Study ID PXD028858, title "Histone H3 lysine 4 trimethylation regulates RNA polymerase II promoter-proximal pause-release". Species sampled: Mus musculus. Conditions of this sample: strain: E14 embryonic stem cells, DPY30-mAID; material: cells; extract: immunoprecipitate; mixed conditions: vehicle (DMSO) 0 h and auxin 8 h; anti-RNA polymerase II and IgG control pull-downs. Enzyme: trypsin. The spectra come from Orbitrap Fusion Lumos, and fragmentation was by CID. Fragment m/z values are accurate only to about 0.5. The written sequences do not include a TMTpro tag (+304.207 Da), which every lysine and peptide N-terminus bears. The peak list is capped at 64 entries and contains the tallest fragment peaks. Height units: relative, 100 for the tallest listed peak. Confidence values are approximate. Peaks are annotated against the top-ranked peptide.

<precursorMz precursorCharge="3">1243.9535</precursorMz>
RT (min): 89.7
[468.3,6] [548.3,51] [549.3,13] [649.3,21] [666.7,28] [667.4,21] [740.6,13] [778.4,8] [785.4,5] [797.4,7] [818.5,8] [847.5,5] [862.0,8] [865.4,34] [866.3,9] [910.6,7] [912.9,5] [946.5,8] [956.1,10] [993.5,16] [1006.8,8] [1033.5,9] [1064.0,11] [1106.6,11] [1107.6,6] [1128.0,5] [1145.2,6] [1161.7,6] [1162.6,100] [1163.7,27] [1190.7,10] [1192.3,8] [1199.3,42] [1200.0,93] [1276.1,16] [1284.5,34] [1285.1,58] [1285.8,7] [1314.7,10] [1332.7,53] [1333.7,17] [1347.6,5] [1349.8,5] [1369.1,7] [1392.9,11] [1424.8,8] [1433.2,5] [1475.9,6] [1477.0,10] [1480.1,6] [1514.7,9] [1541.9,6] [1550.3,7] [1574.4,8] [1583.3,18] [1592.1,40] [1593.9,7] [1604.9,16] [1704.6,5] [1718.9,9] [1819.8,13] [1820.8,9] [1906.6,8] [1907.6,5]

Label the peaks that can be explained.
y2 at 548.3; y2 13C at 549.3; y3 at 649.3; y9++ at 666.7; y10++ at 740.6; y4 at 778.4; y11++ at 797.4; b5 at 818.5; y5-H2O at 847.5; y12++ at 862.0; y5 at 865.4; y5 13C at 866.3; b14++ at 910.6; y13++ at 912.9; b6 at 946.5; y14++ at 956.1; y6 at 993.5; y15++ at 1006.8; b7 at 1033.5; y16++ at 1064.0; y7 at 1106.6; y7 13C at 1107.6; y17++ at 1128.0; b8 at 1162.6; b8 13C at 1163.7; b19-H2O++ at 1190.7; b19++ at 1200.0; y20-NH3++ or y20-H2O++ at 1276.1; y20++ at 1284.5; y9-H2O at 1314.7; y9 at 1332.7; y9 13C at 1333.7; b22++ at 1369.1; y22++ at 1392.9; b23++ at 1433.2; b11 at 1475.9; b24++ at 1477.0; y24++ at 1514.7; b26++ at 1592.1; y11 at 1593.9; b13 at 1718.9; b14 at 1819.8; b14 13C at 1820.8

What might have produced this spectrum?
ITIADQSEPSEENTSTENFPELQSETPK (0.99)